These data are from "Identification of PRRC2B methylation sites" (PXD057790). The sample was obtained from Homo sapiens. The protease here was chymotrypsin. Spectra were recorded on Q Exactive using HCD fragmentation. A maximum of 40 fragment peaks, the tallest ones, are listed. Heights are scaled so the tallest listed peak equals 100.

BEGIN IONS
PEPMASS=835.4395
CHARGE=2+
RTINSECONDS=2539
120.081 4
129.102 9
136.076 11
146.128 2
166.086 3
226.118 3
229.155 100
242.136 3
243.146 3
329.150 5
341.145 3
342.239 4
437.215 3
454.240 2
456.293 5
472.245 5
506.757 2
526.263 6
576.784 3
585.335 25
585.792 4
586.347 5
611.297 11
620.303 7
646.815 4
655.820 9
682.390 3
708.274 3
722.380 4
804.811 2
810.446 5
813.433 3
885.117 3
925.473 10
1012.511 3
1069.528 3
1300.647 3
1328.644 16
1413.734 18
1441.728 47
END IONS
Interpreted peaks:
y2	229.155
y3	342.239
b4	456.293
b5	585.335
b6	682.390
b7	810.446
b8	925.473
b9	1012.511
b9(2+)	506.757
b10	1069.528
b11(2+)	585.792
b13	1328.644
b14	1441.728
b8-18(2+)	454.240
b10-18(2+)	526.263
b11-18(2+)	576.784
b12-18(2+)	620.303
b13-18(2+)	655.820
a13	1300.647
a14	1413.734
internal PQ	226.118
internal PQD	341.145
Sequence: RVTVEPQDSGTSALPL (99%)
Modified residues: none | Formula: C71H120N20O26 | Monoisotopic mass: 1668.8683 Da | Mass error: -2.3 ppm | From protein: Mannosyl-oligosaccharide glucosidase (MOGS, Q13724) | Position in protein: 187-202 | Species: Homo sapiens | Observed mass: 1668.864 Da